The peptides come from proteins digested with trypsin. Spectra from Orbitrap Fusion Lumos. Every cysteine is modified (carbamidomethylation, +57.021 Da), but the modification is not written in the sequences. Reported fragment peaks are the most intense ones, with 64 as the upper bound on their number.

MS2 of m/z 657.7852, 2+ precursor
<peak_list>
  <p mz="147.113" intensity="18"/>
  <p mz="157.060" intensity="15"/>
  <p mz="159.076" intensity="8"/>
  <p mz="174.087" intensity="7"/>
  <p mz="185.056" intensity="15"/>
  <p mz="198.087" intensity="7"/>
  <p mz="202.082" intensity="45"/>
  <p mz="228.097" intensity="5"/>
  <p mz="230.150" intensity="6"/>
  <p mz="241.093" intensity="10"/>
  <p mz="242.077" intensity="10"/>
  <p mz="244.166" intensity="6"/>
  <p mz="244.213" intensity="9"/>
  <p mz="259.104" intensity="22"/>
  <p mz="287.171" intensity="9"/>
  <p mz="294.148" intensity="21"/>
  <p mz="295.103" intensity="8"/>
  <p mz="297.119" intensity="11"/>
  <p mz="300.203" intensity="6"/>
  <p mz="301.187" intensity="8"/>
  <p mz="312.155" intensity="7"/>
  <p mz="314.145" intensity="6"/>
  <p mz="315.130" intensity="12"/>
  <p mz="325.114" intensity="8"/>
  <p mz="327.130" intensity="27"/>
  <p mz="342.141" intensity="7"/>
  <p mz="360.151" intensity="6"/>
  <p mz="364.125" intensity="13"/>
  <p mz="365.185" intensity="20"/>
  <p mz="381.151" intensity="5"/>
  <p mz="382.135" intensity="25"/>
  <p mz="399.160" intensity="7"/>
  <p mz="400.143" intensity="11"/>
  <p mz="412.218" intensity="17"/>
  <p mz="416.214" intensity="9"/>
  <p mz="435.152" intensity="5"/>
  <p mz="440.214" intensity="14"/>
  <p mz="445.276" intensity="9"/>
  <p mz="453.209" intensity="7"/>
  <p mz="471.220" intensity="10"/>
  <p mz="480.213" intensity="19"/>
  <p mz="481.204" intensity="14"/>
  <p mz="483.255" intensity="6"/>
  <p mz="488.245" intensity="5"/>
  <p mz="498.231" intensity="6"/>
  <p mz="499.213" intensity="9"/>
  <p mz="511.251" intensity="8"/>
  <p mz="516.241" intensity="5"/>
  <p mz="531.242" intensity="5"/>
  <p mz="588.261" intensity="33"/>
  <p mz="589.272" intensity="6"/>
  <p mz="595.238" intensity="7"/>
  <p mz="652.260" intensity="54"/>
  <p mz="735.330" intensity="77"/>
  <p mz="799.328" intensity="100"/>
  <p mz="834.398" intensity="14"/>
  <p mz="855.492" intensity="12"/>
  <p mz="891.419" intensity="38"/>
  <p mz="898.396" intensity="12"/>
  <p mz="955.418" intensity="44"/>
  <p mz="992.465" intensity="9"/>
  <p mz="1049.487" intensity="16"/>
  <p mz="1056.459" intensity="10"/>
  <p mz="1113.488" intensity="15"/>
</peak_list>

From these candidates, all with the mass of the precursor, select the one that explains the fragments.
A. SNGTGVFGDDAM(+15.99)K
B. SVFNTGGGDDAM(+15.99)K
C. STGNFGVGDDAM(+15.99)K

Option A.

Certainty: 99%
Fragment assignments:
147.113,y1
159.076,internal-GT
174.087,a2
185.056,b2-NH3
202.082,b2
230.150,y2-CH4SO
241.093,b3-H2O
242.077,b3-NH3
259.104,b3
294.148,y2
301.187,y3-CH4SO
342.141,b4-H2O
360.151,b4
365.185,y3
399.160,b5-H2O
400.143,b5-NH3
416.214,y4-CH4SO
435.152,internal-FGDD
480.213,y4
488.245,a6
498.231,b6-H2O
499.213,b6-NH3
516.241,b6
531.242,y5-CH4SO
588.261,y6-CH4SO
595.238,y5
652.260,y6
735.330,y7-CH4SO
799.328,y7
834.398,y8-CH4SO
891.419,y9-CH4SO
898.396,y8
955.418,y9
992.465,y10-CH4SO
1049.487,y11-CH4SO
1056.459,y10
1113.488,y11